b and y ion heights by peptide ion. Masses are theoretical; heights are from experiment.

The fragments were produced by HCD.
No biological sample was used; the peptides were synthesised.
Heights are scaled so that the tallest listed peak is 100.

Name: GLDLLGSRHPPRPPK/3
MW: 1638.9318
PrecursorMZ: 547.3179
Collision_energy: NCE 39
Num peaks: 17
147.113 64 y1
171.113 59 b2
244.166 22 y2
249.163 4 y4++
286.140 52 b3
341.218 23 y3
346.216 21 y6++
399.224 14 b4
414.746 5 y7++
564.823 57 y10++
594.372 18 y5
621.365 62 y11++
650.368 30 b12++
677.907 31 y12++
691.425 35 y6
735.420 100 y13++
828.484 12 y7

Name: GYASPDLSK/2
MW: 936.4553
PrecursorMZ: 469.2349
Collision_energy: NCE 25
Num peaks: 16
147.113 1 y1
221.092 50 b2
234.145 3 y2
280.158 3 y5++
292.129 15 b3
323.674 1 y6++
347.229 4 y3
359.193 1 y7++
379.161 5 b4
440.724 2 y8++
462.256 1 y4
559.309 31 y5
646.341 43 y6
704.325 1 b7
717.378 100 y7
791.357 1 b8

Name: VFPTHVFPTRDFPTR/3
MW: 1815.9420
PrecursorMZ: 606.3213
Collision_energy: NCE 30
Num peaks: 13
175.119 7 y1
247.144 10 b2
318.161 1 y5++
373.219 1 y3
495.262 12 y8++
520.288 18 y4
568.796 17 y9++
582.303 2 b5
618.330 28 y10++
686.860 26 y11++
737.383 17 y12++
785.910 100 y13++
859.444 4 y14++

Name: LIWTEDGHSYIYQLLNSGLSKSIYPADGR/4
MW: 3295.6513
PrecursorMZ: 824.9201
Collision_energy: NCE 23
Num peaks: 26
175.119 8 y1
227.175 100 b2
232.140 18 y2
258.132 6 y5++
339.664 4 y6++
413.255 5 b3
515.257 25 y5
601.777 3 b10++
658.320 4 b11++
675.854 4 y13++
678.321 14 y6
732.876 44 y14++
758.372 10 b6
782.409 5 y21+++
789.418 34 y15++
791.405 5 y7
807.081 24 b21+++
845.960 10 y16++
860.422 16 b14++
885.445 6 y24+++
916.965 9 b15++
928.459 9 y25+++
991.521 12 y18++
1022.513 7 b27+++
1024.168 82 y27+++
1061.863 7 y28+++

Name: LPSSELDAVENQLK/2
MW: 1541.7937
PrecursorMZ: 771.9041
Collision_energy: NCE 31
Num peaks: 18
147.113 34 y1
211.144 45 b2
260.197 9 y2
298.176 12 b3
385.208 10 b4
502.298 11 y4
514.251 15 b5
631.341 29 y5
715.362 100 y13++
730.409 18 y6
742.362 10 b7
801.446 20 y7
912.467 10 b9
916.473 41 y8
1029.557 36 y9
1158.600 16 y10
1245.632 18 y11
1332.664 39 y12

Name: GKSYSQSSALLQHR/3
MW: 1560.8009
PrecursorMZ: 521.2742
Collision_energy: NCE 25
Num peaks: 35
156.593 1 y2++
175.119 7 y1
186.124 34 b2
220.622 1 y3++
273.156 4 b3
277.164 8 y4++
312.178 10 y2
326.158 2 b6++
333.706 11 y5++
369.224 5 y6++
369.674 2 b7++
412.741 4 y7++
413.190 2 b8++
436.219 4 b4
440.236 26 y3
448.709 3 b9++
456.257 5 y8++
505.251 5 b10++
520.286 4 y9++
523.251 2 b5
553.320 35 y4
561.793 1 b11++
563.802 17 y10++
645.333 18 y11++
651.310 4 b6
666.405 14 y5
688.849 100 y12++
694.352 2 b13++
737.442 9 y6
824.474 6 y7
825.374 3 b8
896.411 9 b9
911.506 5 y8
1009.495 5 b10
1122.579 1 b11

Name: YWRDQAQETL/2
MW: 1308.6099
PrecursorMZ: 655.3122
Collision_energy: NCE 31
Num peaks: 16
132.102 40 y1
233.150 69 y2
350.150 12 b2
375.172 4 b5++
410.690 15 b6++
474.720 20 b7++
506.251 15 b3
539.241 13 b8++
589.765 4 b9++
621.278 22 b4
749.337 44 b5
820.374 81 b6
948.432 100 b7
960.474 16 y8
1077.475 90 b8
1178.522 10 b9

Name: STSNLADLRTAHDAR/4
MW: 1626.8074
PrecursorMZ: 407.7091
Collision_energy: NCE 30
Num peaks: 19
175.119 11 y1
189.087 22 b2
246.156 100 y2
249.625 7 y4++
313.842 59 y8+++
352.184 4 y9+++
361.183 17 y3
375.863 7 y10+++
413.558 5 y11+++
413.718 4 y7++
470.260 79 y8++
498.242 5 y4
527.773 48 y9++
563.292 67 y10++
569.279 1 y5
619.834 44 y11++
670.327 3 y6
676.855 15 y12++
720.371 6 y13++

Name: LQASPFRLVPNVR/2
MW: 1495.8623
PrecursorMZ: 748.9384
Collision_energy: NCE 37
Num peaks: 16
175.119 100 y1
242.150 88 b2
274.187 13 y2
313.187 30 b3
485.283 51 y4
549.333 11 y9++
584.352 35 y5
592.849 4 y10++
628.367 12 y11++
692.396 6 y12++
697.436 33 y6
800.441 17 b7
913.525 14 b8
1012.594 57 b9
1223.690 24 b11
1322.758 5 b12